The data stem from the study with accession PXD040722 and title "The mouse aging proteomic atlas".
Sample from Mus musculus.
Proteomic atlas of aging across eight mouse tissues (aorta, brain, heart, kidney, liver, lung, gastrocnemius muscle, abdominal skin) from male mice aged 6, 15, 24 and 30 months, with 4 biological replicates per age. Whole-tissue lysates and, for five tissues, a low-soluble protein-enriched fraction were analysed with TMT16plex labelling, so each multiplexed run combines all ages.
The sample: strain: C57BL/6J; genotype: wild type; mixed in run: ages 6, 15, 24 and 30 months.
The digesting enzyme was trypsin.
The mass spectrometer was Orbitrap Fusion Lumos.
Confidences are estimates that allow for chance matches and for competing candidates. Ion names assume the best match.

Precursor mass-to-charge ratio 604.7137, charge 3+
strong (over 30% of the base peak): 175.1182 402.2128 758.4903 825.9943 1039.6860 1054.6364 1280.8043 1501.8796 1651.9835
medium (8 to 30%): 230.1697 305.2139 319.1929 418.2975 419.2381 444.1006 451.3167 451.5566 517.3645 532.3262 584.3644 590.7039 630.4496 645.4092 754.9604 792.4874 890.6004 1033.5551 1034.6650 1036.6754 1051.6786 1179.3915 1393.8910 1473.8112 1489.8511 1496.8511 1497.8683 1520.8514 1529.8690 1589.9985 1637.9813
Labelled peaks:
m/z 175.1182: y1
m/z 419.2381: y3
m/z 532.3262: y4
m/z 645.4092: y5
m/z 758.4903: y6
m/z 1054.6364: b4
m/z 584.3644: b5(2+)
m/z 1280.8043: b6
m/z 1393.8910: b7
m/z 402.2128: y3-NH3
m/z 305.2139: intact tag
Potential peptides:
  [TMTpro]-TTK[TMTpro]DIILPFR, 0.99
Modified residues: a TMTpro tag on the N-terminus and a TMTpro tag on K3 | Molecular formula: C72[13C]14H144N16[15N]4O21 | Calculated mass: 1811.1166 Da | Bonds covered: 5 of 9 | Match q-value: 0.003 | Protein: AP-2 complex subunit mu (Ap2m1, P84091) | Measured neutral mass: 1811.119 Da | Residues whose order the peaks leave open: T1-D4, P8-F9